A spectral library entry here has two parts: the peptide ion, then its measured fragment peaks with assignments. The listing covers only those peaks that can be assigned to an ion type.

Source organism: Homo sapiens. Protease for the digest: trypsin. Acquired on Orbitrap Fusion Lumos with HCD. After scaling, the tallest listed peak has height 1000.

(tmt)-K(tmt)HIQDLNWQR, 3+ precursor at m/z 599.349
> 110.071 [120] [imm. H]
> 158.092 [97] [y1-NH3]
> 159.091 [228] [imm. W]
> 175.119 [598] [y1]
> 230.170 [623] [tag ion]
> 294.218 [215] [b1^2]
> 362.748 [697] [b2^2]
> 419.290 [328] [b3^2]
> 483.319 [184] [b4^2]
> 489.259 [99] [y3]
> 540.833 [1000] [b5^2]
> 586.277 [62] [y4-NH3]
> 587.428 [197] [b1]
> 593.674 [166] [precursor-NH3^3]
> 597.376 [181] [b6^2]
> 603.303 [83] [y4]
> 654.397 [789] [b7^2]
> 716.385 [694] [y5]
> 724.485 [102] [b2]
> 747.437 [98] [b8^2]
> 831.411 [228] [y6]
> 942.448 [91] [y7-NH3]
> 959.469 [524] [y7]
> 1072.553 [258] [y8]
> 1209.608 [236] [y9]
Conf.: very high, 99%